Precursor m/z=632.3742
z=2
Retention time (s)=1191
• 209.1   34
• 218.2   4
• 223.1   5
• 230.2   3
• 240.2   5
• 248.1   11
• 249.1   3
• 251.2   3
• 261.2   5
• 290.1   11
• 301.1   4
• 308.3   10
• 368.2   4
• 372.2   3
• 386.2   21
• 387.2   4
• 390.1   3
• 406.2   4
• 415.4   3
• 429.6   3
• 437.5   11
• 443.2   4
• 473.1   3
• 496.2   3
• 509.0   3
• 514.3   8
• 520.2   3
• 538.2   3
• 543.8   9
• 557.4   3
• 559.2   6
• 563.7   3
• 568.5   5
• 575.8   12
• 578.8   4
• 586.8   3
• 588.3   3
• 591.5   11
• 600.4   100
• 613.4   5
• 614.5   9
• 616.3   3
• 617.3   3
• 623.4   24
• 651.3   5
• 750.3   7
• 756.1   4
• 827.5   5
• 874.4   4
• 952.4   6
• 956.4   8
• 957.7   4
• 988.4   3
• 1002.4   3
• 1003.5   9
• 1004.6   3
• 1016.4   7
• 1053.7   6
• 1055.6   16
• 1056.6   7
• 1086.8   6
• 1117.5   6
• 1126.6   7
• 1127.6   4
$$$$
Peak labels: 209.1 b2, 218.2 y2, 290.1 b3-H2O, 308.3 b3, 368.2 y4-H2O, 386.2 y4, 387.2 y4 isotope, 514.3 y5, 520.2 b5-H2O, 538.2 b5, 613.4 y6, 623.4 prec-H2O 2+, 651.3 b6, 750.3 b7, 827.5 y8, 956.4 y9, 1055.6 y10, 1056.6 y10 isotope, 1117.5 b11, 1126.6 y11, 1127.6 y11 isotope
Ranking:
- HAVETIVKPAAK	99%
Modifications: none | Molecular formula: C57H98N16O16 | Monoisotopic mass: 1262.7347 Da | Mass error: -0.7 ppm | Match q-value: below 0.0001

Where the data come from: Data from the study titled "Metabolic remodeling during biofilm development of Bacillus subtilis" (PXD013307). Source organism: Bacillus subtilis subsp. subtilis NCIB 3610 = ATCC 6051 = DSM 10. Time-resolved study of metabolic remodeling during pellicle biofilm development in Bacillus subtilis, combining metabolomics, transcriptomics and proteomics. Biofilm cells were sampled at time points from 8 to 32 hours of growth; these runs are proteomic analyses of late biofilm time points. The sample: strain: NCIB 3610; material: pellicle biofilm cells; time: 32 h. Digest: trypsin. The fragmentation method was HCD. Fragment tolerance: 0.5 m/z.